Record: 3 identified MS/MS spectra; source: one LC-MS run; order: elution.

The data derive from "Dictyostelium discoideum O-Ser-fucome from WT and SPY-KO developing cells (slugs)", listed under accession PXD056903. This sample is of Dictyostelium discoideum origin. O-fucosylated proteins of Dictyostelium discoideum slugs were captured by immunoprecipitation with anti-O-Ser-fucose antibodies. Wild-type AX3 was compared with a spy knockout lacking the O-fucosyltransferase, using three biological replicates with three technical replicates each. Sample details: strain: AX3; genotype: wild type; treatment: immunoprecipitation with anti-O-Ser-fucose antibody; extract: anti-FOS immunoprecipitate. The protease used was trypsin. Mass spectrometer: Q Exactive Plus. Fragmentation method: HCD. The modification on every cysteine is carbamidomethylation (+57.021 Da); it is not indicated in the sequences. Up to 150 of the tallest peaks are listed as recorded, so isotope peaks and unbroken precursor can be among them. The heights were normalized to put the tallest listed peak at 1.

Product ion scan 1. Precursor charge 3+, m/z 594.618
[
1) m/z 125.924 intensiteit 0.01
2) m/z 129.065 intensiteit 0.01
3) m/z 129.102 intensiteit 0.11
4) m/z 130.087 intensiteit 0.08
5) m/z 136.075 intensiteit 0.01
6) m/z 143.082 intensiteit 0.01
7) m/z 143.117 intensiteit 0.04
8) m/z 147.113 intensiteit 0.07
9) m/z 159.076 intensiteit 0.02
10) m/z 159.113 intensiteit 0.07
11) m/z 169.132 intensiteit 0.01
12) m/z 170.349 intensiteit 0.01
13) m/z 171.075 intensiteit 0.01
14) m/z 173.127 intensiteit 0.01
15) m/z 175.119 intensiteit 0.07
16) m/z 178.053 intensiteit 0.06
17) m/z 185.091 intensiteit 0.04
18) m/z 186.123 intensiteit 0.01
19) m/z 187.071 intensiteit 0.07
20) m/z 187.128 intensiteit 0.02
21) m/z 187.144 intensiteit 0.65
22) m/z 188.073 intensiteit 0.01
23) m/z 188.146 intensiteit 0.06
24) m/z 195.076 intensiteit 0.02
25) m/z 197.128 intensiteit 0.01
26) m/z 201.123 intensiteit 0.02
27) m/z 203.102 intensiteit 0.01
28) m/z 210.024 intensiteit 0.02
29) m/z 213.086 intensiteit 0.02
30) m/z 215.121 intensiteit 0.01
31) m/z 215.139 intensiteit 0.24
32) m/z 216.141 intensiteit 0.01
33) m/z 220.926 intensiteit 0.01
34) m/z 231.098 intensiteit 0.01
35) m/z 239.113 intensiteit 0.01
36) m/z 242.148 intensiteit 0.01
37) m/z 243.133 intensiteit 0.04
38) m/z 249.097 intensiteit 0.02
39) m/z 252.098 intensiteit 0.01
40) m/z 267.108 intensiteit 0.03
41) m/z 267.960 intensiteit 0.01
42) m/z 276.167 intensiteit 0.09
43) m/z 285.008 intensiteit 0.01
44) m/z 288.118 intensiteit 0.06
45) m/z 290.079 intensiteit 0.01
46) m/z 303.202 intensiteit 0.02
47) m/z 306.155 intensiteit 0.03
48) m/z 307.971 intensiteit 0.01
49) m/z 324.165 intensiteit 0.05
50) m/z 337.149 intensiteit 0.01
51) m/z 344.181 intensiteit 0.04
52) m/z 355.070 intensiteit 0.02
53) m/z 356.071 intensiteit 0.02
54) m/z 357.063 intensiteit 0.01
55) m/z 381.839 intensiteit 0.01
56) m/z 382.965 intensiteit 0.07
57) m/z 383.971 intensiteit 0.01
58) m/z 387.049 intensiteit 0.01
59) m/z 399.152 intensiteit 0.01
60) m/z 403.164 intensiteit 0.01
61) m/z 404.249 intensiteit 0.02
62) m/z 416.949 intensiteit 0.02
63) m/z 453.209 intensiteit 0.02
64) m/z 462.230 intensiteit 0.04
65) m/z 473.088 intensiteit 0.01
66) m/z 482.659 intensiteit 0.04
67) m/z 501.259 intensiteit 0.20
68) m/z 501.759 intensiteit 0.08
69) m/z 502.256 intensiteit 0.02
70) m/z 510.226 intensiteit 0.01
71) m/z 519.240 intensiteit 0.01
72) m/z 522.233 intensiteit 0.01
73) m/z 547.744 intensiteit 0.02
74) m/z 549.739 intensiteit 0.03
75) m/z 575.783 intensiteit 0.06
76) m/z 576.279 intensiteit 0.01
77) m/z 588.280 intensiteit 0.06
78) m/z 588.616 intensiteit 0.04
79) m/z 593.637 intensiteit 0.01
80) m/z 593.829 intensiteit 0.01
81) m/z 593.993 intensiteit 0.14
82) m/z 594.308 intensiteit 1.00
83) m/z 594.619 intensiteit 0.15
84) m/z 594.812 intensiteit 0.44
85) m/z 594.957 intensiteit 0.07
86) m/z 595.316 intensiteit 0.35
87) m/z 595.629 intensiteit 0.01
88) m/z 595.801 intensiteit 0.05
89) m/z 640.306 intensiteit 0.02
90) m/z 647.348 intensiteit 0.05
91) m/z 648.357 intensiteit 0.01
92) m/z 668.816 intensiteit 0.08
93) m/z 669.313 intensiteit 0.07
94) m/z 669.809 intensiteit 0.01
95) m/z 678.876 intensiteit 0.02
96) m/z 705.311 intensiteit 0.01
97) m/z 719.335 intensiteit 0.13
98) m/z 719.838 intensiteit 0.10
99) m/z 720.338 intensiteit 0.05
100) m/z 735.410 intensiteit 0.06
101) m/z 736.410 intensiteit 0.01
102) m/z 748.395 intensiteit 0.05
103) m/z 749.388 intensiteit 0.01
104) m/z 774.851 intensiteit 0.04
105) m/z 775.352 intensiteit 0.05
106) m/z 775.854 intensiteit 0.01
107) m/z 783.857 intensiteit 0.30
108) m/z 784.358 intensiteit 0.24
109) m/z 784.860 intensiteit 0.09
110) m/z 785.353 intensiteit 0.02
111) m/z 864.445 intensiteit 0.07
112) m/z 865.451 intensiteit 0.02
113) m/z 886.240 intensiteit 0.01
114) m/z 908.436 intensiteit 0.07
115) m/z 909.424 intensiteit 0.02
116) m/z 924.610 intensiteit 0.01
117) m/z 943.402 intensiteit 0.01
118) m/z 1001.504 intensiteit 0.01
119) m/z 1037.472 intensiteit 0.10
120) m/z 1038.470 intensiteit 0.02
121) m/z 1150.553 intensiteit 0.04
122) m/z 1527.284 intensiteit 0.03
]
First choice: TLETGEIECTGKGETR as its M+1 isotope
Chance of being right: 99%
Other possibilities: none close
Measured neutral mass: 1780.832 Da (M+1 peak)
Ions assigned: a2 187.14, y14²⁺ 783.86, y14²⁺ iso1 784.36, b2 215.14, y13²⁺ 719.34, y9 1037.47, y13²⁺ iso1 719.84, y2 276.17, y14²⁺ iso2 784.86, y12²⁺ 668.82, y8 908.44, y1 175.12, y12²⁺ iso1 669.31, int(GE) 187.07, p-H2O³⁺ 588.28, y10²⁺ 575.78, a2 iso1 188.15, int(ETG) 288.12, y7 748.40, y14-NH3²⁺ 775.35, y6 647.35, y13²⁺ iso2 720.34, p-H2O³⁺ iso1 588.62, y10 1150.55, b3 344.18, int(LE) 243.13, y14-H2O²⁺ 774.85, y4 462.23, y11²⁺ 640.31, y9 iso1 1038.47, int(ET-H2O) 213.09, int(TG) 159.08, y12²⁺ iso2 669.81, b2 iso1 216.14, y14-NH3²⁺ iso1 775.85, y9²⁺ 519.24, y9-H2O²⁺ 510.23, int(GE) iso1 188.07, b2-H2O 197.13, int(ET) 231.10, int(ET-CO) 203.10, int(IEC) 403.16, int(EC) 290.08, int(GK) 186.12

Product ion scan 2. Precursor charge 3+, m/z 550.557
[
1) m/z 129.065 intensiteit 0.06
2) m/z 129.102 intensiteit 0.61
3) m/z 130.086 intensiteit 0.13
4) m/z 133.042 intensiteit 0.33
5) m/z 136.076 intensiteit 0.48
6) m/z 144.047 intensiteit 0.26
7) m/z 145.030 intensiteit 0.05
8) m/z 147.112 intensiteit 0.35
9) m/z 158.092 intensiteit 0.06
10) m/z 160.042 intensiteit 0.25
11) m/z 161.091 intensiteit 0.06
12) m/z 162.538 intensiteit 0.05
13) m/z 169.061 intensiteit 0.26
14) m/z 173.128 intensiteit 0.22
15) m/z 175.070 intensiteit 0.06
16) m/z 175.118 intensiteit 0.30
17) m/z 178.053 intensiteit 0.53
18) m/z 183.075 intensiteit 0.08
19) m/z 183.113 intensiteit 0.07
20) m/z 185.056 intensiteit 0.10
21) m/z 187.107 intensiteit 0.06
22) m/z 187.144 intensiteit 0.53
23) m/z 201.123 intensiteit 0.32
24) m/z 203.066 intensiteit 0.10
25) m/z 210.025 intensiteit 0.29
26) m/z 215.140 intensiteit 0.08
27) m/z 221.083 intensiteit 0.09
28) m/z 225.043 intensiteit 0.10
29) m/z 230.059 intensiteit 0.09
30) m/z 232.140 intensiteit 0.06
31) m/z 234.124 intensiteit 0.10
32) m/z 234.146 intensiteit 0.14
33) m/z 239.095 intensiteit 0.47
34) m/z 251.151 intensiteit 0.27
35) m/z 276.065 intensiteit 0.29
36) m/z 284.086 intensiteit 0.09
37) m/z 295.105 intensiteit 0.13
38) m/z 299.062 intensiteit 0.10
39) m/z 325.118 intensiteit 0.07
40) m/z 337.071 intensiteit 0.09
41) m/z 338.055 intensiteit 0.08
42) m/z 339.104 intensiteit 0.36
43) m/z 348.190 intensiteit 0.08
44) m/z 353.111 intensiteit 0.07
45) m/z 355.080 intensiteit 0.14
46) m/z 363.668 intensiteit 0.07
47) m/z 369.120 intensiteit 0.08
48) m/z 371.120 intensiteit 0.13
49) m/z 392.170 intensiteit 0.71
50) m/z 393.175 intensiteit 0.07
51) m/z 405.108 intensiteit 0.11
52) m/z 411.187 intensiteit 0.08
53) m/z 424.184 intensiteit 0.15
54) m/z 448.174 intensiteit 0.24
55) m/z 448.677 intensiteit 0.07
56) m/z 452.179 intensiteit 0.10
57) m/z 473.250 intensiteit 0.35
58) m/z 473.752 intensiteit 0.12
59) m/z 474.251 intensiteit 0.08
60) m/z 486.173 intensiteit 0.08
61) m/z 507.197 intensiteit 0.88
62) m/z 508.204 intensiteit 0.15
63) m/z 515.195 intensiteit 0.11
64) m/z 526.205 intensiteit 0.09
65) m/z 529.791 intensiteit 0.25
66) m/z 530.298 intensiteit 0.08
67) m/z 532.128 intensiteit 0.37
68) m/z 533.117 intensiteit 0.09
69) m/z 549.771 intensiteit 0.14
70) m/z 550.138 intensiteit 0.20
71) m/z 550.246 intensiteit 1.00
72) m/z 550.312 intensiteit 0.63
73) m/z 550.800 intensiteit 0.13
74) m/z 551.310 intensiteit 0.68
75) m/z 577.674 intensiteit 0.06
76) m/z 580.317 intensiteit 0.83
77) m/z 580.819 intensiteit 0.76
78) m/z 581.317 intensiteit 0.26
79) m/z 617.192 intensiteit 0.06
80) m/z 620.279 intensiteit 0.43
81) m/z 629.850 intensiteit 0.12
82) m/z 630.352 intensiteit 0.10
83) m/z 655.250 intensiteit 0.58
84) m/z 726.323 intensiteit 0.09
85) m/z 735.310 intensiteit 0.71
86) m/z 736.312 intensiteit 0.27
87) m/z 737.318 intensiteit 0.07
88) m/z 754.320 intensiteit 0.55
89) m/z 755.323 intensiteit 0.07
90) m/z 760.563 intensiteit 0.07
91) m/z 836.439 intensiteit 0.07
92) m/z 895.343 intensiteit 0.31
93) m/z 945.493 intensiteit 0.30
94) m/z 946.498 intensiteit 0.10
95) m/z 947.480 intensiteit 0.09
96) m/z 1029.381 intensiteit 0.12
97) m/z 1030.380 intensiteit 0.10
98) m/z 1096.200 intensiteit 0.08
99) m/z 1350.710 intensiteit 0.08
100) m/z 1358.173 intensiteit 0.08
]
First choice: IHCDEVCDLDCGR as its M+1 isotope
Chance of being right: 99%
Other possibilities: none close
Measured neutral mass: 1648.649 Da (M+1 peak)
Ions assigned: y4 507.20, y3 392.17, y6 735.31, b5 655.25, b6 754.32, y5 620.28, immonium C(cam) 133.04, y7 895.34, y1 175.12, b2 251.15, y6 iso1 736.31, y7²⁺ 448.17, y4 iso1 508.20, b8 1029.38, int(CDE) 405.11, b8²⁺ 515.20, b8 iso1 1030.38, b4 526.21, a6 726.32, b3 411.19, y7²⁺ iso1 448.68, y3 iso1 393.18, b6 iso1 755.32, y6 iso2 737.32, y1-NH3 158.09, y2 232.14

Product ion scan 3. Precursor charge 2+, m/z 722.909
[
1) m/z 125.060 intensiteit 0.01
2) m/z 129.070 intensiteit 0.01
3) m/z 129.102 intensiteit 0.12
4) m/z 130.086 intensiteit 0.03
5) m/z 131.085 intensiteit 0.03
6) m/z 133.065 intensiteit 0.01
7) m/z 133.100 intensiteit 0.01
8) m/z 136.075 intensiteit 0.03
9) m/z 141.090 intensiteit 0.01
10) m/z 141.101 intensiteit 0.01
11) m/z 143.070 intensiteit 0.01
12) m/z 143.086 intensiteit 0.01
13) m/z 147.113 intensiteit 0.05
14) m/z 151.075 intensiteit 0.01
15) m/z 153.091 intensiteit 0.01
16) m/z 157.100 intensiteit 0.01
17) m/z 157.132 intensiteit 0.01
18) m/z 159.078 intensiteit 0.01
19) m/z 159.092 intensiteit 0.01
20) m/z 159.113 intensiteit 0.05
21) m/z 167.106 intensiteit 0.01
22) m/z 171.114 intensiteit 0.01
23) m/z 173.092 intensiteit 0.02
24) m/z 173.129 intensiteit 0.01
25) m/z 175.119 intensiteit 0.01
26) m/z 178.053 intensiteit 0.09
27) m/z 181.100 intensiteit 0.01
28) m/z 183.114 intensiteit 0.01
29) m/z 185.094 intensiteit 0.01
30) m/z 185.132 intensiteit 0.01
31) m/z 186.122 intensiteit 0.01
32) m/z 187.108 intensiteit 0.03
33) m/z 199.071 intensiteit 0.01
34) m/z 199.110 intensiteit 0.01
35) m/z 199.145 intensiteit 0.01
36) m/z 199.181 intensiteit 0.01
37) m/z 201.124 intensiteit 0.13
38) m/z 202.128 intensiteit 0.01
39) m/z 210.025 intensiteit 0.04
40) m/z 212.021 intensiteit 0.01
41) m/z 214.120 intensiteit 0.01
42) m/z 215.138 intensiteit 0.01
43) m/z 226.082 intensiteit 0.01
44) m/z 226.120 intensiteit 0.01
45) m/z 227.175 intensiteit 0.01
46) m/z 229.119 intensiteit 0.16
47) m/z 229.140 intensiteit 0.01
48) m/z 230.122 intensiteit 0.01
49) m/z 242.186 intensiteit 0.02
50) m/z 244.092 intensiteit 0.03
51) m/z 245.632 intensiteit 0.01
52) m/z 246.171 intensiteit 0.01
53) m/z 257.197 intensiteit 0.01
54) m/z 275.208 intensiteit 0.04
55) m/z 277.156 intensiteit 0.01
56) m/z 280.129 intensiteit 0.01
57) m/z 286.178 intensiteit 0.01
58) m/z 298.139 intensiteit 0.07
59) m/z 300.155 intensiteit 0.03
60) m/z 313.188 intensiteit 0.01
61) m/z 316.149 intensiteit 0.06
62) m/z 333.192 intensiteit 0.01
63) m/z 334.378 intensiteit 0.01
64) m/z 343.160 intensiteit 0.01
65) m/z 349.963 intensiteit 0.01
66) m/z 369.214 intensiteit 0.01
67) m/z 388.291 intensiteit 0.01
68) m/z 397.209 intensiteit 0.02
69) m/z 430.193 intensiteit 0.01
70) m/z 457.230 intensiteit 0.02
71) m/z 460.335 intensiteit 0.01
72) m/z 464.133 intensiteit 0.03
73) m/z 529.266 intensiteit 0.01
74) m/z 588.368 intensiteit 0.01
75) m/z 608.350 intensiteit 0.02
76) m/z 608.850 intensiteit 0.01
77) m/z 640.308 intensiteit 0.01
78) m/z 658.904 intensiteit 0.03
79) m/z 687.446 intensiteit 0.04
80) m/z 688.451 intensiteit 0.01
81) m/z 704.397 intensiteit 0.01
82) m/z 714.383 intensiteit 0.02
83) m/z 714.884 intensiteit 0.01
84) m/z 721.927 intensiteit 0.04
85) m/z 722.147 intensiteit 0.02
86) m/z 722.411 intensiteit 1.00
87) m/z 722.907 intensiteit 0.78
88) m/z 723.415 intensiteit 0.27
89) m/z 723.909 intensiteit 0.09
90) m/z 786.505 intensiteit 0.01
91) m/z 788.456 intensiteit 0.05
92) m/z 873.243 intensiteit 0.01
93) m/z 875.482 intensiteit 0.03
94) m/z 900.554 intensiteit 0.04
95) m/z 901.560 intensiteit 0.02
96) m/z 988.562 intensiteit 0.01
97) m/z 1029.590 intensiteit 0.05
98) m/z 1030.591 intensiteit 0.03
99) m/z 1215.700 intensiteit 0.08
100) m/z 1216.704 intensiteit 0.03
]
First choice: VESVENVVEALKK as its M+1 isotope
Chance of being right: 99%
Other possibilities: none close
Measured neutral mass: 1443.803 Da (M+1 peak)
Ions assigned: p²⁺ 722.41, p²⁺ iso1 722.91, p²⁺ iso2 723.42, b2 229.12, a2 201.12, y1-H2O 129.10, y11 1215.70, b3-H2O 298.14, b3 316.15, int(SV-CO) 159.11, y9 1029.59, y1 147.11, y2 275.21, y8 900.55, y6 687.45, int(VEA) 300.16, int(SV) 187.11, y11 iso1 1216.70, int(EN) 244.09, y1-NH3 130.09, y9 iso1 1030.59, y11²⁺ 608.35, y8 iso1 901.56, b4-H2O 397.21, int(LK) 242.19, y6 iso1 688.45, int(NV-CO) 186.12, y11²⁺ iso1 608.85, int(NVV) 313.19, a2 iso1 202.13, y2-H2O 257.20, int(VV) 199.15, int(EN-H2O) 226.08, b2 iso1 230.12, y7 786.51, int(NV) 214.12, int(SVEN) 430.19, y3 388.29, y5 588.37, int(VEN) 343.16